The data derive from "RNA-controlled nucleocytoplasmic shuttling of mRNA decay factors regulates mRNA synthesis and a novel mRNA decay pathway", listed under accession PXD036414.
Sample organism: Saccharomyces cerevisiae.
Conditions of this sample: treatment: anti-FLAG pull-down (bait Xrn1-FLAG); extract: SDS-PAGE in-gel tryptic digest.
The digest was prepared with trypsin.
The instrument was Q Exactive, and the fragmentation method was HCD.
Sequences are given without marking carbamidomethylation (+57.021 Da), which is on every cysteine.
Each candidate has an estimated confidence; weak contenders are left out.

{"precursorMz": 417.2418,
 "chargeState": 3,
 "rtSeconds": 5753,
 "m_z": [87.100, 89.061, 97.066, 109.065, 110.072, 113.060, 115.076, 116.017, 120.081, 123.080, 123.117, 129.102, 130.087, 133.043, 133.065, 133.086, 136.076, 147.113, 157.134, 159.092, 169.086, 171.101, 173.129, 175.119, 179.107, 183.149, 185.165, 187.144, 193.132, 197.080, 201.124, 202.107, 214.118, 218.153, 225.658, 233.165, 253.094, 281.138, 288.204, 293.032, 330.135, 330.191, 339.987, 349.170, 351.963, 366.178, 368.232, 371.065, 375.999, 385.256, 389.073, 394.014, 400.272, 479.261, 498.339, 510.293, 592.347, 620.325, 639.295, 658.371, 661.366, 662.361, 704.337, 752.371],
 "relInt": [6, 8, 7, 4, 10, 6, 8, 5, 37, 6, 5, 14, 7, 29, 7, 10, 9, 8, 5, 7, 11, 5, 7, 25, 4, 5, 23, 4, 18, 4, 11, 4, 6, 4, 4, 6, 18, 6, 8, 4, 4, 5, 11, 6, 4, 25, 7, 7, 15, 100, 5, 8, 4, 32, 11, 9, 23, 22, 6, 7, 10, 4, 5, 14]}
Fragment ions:
175.119 → y1 +R
288.204 → y2 +L
385.256 → y3 +P
193.132 → y3 2+
498.339 → y4 +I
658.371 → y5 +C
253.094 → b2 +DH
366.178 → b3 +I
479.261 → b4 +L
592.347 → b5 +L
752.371 → b6 +C
368.232 → y3-NH3
110.072 → imm(H)
133.043 → imm(C(cam))
Proposed peptides:
1. DHILLCIPLR (confidence 99%)
Matched intensity: 45%
Organism: Saccharomyces cerevisiae
Neutral mass: 1248.704 Da